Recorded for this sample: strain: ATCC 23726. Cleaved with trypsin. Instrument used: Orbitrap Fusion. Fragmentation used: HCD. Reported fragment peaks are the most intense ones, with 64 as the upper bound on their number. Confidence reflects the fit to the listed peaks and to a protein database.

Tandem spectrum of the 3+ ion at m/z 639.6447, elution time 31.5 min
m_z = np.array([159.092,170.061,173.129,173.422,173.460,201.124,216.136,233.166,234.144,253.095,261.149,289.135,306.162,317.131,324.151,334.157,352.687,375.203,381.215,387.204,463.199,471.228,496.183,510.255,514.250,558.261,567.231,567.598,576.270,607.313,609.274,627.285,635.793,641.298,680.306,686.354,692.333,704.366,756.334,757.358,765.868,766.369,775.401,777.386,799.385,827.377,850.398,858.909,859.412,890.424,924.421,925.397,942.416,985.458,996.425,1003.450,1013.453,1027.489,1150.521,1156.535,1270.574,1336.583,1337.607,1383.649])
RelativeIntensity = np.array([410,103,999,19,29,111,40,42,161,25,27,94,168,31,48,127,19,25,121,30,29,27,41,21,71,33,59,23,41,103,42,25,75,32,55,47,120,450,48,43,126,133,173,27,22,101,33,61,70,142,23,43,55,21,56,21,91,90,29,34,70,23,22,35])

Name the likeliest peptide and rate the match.
1) SIWFINEHDAPPEFSK | high

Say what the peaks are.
{"234.144": "y2", "381.215": "y3", "510.255": "y4", "607.313": "y5", "704.366": "y6", "352.687": "y6++", "775.401": "y7", "1156.535": "y10", "1270.574": "y11", "635.793": "y11++", "1383.649": "y12", "692.333": "y12++", "765.868": "y13++", "858.909": "y14++", "201.124": "b2", "387.204": "b3", "1027.489": "b8", "514.250": "b8++", "216.136": "y2-H2O", "686.354": "y6-H2O", "627.285": "y11-NH3++", "757.358": "y13-NH3++", "850.398": "y14-NH3++", "173.129": "a2", "253.095": "internal-HD", "306.162": "internal-WF-CO", "334.157": "internal-WF", "375.203": "internal-FIN", "471.228": "internal-PPEF", "496.183": "internal-NEHD", "558.261": "internal-PPEFS", "159.092": "imm W", "766.369": "y13++ isotope", "859.412": "y14++ isotope"}